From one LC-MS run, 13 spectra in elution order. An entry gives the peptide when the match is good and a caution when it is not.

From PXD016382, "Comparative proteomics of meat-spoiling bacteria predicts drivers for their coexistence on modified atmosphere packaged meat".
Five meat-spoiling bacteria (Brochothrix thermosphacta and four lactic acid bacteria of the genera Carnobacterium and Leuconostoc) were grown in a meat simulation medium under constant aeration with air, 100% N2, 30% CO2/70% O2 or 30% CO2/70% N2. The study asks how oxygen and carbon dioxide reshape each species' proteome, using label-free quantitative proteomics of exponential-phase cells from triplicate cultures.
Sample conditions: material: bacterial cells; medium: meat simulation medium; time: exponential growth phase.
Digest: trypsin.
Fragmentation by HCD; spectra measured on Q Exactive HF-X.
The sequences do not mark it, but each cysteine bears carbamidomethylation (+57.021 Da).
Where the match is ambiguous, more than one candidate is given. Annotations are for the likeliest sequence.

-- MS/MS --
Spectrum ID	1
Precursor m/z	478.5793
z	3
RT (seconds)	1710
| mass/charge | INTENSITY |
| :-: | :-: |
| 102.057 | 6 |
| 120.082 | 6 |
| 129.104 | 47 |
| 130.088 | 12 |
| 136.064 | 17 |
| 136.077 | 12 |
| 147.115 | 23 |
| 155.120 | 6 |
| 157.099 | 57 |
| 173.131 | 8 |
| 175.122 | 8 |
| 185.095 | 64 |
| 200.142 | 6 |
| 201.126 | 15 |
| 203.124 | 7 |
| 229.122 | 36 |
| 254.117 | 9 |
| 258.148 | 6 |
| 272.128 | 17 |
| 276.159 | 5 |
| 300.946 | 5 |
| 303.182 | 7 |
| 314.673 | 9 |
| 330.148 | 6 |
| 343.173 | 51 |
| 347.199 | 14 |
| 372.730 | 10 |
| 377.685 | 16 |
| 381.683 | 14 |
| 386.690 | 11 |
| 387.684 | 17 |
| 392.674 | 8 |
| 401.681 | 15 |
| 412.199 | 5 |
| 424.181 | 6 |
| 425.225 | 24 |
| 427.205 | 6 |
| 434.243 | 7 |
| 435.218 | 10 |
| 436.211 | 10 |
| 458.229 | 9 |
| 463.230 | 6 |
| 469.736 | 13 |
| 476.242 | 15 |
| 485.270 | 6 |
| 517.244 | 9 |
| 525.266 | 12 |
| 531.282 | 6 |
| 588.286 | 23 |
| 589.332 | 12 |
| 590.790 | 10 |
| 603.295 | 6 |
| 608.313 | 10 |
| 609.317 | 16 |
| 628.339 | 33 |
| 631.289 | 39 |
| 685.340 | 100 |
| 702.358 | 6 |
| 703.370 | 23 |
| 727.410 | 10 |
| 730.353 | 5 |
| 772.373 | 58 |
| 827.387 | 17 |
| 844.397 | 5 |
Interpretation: unassigned

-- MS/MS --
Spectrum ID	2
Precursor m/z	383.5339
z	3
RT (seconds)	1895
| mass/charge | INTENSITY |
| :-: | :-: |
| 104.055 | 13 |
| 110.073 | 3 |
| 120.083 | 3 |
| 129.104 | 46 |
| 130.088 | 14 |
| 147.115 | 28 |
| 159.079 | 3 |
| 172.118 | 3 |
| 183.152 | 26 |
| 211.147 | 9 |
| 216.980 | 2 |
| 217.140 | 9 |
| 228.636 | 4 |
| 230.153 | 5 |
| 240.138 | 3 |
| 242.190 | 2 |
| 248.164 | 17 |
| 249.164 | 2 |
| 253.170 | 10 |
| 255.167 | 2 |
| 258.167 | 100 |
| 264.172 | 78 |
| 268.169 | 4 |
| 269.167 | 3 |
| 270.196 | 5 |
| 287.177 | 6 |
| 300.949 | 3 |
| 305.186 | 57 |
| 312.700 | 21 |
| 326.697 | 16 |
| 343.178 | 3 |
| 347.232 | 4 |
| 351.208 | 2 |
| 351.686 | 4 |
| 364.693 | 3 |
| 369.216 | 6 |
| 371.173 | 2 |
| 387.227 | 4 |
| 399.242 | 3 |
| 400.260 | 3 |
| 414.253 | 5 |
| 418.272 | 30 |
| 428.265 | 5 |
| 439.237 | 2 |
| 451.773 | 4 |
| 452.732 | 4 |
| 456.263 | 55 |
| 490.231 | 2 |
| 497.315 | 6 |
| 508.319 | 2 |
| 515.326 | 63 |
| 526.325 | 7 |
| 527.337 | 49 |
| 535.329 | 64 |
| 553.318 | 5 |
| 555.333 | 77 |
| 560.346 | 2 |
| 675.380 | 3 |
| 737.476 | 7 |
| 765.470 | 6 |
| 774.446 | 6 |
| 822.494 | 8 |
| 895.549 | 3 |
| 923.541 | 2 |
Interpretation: none found

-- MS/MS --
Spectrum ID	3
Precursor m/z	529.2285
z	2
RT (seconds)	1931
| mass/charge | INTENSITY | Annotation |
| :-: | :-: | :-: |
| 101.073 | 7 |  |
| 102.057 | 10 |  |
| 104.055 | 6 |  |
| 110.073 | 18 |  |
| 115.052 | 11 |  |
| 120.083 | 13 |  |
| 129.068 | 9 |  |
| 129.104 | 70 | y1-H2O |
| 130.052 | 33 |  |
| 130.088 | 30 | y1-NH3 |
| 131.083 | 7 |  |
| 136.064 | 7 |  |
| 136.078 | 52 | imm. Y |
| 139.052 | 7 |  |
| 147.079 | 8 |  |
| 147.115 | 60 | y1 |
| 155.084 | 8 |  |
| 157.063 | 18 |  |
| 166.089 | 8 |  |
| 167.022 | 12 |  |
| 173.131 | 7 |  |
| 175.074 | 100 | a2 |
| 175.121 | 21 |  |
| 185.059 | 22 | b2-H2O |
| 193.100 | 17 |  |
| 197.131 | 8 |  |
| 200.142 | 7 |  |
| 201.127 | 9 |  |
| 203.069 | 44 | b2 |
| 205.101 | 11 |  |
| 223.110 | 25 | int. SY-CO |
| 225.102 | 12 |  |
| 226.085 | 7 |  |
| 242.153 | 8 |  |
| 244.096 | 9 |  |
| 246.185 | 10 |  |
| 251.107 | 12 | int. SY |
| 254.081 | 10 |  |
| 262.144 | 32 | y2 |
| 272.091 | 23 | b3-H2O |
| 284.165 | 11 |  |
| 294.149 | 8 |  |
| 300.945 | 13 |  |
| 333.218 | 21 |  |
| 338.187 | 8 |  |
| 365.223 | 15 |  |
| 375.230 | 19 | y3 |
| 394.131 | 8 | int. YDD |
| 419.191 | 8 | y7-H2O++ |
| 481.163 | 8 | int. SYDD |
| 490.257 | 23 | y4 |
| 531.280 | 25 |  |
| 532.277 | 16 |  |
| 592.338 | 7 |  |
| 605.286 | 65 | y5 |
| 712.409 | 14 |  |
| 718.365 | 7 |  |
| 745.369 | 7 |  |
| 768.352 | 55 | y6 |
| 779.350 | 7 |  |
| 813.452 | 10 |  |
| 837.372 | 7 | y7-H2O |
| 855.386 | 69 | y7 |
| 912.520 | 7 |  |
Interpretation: DSSYDDLDK
Match confidence: 0.99
Other possibilities: none found
Modifications: none | Monoisotopic mass: 1056.4247 Da | Order not shown by the fragments: D1-S2

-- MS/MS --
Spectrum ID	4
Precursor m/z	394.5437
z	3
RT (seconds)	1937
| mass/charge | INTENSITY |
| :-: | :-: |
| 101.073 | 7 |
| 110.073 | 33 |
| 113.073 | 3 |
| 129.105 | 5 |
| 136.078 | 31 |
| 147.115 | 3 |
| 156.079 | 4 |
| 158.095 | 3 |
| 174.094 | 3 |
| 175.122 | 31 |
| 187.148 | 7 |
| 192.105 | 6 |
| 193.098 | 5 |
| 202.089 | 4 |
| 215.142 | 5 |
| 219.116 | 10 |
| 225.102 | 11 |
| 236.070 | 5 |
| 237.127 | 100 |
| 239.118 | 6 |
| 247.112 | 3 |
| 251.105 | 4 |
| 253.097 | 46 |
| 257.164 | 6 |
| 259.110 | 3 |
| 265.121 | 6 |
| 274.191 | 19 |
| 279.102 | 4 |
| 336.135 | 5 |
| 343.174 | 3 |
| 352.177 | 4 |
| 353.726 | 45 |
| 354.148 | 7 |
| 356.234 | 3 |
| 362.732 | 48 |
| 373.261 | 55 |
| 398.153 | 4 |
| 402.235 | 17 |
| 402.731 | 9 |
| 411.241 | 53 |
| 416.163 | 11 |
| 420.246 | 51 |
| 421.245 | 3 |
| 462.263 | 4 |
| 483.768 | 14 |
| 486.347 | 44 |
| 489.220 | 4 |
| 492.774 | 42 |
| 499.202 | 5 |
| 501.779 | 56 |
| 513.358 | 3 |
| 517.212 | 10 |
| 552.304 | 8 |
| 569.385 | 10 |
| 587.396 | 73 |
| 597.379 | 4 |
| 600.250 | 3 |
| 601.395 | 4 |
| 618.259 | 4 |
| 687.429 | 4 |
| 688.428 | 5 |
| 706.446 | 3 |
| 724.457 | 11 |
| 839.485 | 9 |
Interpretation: not identified

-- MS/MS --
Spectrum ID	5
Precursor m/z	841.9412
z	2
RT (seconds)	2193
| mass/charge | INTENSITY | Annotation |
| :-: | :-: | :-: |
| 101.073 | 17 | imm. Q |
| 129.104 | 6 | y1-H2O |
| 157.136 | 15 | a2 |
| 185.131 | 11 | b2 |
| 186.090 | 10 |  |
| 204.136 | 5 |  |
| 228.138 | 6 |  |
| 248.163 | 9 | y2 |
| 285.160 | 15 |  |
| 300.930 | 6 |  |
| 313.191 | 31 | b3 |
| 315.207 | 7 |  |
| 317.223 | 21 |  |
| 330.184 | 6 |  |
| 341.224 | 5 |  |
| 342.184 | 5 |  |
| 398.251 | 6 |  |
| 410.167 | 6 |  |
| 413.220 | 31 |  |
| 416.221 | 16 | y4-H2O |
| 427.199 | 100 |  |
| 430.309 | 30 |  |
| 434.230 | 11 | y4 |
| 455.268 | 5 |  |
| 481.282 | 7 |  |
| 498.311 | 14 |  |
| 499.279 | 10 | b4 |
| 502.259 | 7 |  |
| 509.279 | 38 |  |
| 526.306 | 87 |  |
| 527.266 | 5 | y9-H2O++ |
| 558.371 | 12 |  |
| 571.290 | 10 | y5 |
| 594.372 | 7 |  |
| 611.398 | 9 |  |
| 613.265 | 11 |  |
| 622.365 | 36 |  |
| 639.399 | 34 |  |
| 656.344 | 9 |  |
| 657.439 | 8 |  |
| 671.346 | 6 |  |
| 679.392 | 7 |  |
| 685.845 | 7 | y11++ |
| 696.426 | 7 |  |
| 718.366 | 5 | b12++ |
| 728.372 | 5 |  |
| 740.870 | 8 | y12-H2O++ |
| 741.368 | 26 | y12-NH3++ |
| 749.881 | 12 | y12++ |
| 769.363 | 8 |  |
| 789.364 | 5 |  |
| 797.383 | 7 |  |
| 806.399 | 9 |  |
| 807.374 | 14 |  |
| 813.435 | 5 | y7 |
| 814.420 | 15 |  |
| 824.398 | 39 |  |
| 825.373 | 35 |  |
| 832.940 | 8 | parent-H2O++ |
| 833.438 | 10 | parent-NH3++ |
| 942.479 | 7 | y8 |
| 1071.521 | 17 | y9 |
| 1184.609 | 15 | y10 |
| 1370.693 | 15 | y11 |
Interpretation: AIQWLEENKHGETK
Match confidence: 0.99
Other possibilities: none found
Modifications: none | Monoisotopic mass: 1681.8424 Da | Order not shown by the fragments: A1-I2, N8-K9, G11-E12, T13-K14

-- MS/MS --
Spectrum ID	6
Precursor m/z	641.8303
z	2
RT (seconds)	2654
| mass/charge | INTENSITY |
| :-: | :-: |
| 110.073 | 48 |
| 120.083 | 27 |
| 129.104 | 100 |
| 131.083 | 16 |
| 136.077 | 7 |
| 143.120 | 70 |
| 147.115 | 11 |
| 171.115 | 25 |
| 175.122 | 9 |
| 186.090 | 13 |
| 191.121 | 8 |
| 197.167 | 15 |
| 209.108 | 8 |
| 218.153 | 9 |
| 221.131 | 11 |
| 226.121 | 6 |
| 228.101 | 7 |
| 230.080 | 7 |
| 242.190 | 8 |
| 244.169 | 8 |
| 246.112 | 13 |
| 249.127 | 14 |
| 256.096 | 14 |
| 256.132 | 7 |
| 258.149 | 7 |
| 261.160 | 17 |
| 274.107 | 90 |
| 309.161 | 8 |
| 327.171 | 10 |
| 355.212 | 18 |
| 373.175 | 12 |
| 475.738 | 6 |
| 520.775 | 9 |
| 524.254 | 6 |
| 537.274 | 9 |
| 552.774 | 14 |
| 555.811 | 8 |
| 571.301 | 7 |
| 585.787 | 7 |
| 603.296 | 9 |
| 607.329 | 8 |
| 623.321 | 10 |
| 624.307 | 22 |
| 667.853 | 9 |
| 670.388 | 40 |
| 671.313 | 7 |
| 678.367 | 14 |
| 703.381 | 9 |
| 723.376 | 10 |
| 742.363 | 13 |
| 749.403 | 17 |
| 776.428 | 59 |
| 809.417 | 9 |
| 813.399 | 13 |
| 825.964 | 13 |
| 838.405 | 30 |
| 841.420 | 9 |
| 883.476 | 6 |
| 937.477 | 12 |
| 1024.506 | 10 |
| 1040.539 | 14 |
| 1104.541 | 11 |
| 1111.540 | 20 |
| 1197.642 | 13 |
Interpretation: no reliable match

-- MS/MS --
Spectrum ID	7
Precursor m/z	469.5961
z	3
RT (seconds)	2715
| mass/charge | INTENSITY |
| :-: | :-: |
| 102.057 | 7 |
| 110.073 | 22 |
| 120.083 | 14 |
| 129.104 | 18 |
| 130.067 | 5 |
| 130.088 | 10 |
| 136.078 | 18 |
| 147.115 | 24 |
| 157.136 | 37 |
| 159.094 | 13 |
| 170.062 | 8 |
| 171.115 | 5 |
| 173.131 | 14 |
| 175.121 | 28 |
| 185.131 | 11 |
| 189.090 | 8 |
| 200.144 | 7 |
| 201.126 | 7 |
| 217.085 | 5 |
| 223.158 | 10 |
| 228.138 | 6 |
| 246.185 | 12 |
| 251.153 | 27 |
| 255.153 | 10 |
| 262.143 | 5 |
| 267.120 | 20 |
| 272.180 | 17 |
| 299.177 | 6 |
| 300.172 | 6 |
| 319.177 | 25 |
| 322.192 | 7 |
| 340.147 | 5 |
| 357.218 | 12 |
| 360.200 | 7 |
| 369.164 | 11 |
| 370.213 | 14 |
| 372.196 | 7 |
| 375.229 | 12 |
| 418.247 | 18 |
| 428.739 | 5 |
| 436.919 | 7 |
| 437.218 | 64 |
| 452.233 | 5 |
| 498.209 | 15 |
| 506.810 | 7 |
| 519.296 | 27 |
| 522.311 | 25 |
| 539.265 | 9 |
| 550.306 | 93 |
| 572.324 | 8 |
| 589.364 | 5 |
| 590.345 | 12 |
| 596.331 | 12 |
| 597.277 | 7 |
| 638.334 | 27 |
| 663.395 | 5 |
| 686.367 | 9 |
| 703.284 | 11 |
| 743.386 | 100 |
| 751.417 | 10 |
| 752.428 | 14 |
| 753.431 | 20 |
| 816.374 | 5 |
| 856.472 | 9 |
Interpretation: none found

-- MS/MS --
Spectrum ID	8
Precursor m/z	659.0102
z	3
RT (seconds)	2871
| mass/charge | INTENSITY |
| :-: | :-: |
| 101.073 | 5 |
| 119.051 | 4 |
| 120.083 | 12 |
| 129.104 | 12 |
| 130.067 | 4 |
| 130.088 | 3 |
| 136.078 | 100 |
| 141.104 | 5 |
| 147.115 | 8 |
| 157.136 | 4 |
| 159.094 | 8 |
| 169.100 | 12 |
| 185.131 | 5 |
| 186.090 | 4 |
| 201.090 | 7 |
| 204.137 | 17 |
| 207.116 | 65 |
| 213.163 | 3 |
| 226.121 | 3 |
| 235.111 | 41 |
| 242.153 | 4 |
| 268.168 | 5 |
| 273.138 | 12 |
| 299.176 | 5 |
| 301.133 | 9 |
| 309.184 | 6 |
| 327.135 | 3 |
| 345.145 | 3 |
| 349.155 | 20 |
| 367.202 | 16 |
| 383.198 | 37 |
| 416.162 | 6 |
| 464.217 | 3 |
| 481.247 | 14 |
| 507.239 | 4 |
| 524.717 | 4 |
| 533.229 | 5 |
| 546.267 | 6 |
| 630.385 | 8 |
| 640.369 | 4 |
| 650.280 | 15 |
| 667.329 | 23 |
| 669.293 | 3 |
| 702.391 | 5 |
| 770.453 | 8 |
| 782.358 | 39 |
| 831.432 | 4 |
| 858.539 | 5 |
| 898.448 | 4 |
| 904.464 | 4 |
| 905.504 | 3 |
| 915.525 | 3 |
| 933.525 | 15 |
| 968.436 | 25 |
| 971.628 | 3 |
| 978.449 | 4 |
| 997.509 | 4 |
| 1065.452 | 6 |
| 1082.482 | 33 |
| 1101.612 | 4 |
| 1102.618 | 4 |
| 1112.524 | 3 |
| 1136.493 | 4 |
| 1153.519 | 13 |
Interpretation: not identified

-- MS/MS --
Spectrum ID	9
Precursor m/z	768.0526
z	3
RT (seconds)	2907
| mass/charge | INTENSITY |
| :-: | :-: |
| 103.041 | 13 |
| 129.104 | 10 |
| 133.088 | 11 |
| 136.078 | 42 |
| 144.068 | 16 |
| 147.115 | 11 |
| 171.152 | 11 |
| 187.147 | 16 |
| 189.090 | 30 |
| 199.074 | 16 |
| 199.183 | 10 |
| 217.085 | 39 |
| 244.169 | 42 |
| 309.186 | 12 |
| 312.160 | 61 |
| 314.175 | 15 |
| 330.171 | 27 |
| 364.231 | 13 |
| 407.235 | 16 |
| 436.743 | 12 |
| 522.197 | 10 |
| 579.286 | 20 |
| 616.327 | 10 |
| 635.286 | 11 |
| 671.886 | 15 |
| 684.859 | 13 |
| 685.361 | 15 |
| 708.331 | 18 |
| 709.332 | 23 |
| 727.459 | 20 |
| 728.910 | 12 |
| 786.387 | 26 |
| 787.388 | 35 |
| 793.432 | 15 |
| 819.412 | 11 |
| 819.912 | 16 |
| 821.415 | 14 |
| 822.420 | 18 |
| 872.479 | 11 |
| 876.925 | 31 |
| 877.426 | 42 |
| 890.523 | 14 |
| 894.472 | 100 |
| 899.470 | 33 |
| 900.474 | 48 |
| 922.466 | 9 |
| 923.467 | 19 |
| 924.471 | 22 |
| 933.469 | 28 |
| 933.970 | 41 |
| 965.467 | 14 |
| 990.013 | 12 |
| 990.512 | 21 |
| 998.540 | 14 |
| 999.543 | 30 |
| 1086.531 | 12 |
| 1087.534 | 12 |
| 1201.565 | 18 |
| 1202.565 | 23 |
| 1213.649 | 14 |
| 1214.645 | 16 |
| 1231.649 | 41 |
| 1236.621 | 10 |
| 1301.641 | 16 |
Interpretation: not identified

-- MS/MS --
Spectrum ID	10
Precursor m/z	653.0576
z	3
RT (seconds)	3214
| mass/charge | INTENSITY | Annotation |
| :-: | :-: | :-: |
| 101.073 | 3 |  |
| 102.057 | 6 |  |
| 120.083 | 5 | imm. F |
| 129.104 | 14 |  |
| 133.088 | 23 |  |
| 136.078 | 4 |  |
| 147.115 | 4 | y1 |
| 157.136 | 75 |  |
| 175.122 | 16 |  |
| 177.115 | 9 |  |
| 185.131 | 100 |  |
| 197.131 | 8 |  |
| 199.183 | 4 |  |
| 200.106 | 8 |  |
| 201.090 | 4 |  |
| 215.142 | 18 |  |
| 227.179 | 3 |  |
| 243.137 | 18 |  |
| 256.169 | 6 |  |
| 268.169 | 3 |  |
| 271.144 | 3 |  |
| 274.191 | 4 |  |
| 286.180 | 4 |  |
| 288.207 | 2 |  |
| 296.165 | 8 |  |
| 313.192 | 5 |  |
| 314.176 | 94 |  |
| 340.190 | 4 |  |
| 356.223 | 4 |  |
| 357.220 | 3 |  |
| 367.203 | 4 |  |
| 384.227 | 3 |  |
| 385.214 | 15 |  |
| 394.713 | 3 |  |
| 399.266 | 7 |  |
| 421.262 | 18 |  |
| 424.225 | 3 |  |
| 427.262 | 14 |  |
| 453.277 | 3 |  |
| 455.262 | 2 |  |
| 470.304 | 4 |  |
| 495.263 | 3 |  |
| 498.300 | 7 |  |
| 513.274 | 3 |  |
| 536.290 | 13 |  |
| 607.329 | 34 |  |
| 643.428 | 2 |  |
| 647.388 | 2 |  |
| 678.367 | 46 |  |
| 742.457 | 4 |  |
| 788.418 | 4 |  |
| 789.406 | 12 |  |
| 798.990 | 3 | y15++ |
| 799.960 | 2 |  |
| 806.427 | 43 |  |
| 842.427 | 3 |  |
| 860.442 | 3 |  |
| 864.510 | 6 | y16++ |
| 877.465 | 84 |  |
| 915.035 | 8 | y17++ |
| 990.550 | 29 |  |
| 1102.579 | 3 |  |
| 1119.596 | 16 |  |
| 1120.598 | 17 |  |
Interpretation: KTMIALREPSLGPVFGLK
Match confidence: 0.50
Other possibilities: anything else (confidence 0.50)

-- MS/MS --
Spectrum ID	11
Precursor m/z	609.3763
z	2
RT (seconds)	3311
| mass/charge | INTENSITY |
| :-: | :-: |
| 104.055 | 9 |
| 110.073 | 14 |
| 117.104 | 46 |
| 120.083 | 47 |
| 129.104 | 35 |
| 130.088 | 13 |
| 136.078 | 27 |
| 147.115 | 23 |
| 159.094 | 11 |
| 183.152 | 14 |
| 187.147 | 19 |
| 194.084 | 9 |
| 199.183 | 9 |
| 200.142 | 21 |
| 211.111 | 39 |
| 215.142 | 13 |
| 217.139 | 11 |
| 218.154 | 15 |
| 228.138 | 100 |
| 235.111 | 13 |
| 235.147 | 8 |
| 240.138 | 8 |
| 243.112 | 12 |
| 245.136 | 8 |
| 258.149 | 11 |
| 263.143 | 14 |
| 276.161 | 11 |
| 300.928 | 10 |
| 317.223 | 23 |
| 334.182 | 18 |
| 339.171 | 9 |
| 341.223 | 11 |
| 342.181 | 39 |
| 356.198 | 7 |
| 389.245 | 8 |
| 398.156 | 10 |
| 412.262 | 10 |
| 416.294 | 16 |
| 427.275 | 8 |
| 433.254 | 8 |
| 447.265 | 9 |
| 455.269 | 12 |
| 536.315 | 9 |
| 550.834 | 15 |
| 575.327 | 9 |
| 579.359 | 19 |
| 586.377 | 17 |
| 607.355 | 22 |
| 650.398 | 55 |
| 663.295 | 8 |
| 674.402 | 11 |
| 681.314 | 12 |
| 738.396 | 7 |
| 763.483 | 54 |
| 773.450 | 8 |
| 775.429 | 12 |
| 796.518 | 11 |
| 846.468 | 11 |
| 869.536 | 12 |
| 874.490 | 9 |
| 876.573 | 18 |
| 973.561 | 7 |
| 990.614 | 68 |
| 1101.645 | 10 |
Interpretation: unknown

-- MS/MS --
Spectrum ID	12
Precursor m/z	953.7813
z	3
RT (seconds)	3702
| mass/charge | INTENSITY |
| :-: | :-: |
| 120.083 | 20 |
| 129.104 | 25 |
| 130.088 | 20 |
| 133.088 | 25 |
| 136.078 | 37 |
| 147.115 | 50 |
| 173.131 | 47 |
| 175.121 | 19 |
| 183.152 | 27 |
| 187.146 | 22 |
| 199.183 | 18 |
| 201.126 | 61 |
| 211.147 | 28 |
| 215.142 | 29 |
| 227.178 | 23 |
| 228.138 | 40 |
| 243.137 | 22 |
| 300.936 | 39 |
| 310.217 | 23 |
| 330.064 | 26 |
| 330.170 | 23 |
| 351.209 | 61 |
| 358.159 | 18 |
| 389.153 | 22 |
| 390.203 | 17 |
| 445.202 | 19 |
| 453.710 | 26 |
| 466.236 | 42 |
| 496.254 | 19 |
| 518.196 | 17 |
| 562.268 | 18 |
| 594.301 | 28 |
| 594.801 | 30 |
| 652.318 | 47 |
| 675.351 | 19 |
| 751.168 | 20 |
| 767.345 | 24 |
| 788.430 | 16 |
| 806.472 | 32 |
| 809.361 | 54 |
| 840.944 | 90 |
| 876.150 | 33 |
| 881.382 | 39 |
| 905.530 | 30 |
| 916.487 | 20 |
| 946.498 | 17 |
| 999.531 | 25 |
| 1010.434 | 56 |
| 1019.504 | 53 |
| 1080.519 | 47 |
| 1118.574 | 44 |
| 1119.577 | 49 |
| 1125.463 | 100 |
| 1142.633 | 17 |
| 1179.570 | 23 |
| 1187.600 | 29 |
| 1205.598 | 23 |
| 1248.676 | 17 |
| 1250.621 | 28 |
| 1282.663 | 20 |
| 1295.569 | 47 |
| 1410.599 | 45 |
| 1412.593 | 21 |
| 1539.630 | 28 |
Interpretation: unknown

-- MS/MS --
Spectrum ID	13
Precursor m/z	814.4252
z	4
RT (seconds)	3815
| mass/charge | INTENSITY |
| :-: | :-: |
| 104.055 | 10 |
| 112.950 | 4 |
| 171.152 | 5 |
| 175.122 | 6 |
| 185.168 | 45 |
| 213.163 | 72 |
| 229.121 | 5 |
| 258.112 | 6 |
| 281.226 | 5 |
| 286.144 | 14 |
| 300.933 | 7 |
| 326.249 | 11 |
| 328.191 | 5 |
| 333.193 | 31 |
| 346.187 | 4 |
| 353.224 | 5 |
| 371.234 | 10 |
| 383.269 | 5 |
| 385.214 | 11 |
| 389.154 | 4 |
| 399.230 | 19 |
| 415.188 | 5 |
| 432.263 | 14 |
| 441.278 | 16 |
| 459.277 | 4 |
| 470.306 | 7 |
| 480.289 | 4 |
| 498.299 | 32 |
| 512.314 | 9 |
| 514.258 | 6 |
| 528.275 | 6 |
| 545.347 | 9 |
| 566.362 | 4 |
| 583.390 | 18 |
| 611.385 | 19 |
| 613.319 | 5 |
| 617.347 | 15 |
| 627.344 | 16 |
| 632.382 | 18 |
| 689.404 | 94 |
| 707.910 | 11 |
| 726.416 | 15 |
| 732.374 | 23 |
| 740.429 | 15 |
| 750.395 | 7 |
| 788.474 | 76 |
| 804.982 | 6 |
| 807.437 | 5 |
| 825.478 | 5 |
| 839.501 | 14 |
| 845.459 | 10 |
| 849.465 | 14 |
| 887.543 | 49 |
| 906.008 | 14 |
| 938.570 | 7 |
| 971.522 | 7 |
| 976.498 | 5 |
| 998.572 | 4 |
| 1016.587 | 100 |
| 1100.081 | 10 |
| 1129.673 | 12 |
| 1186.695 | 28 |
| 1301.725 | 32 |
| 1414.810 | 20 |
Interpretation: unidentified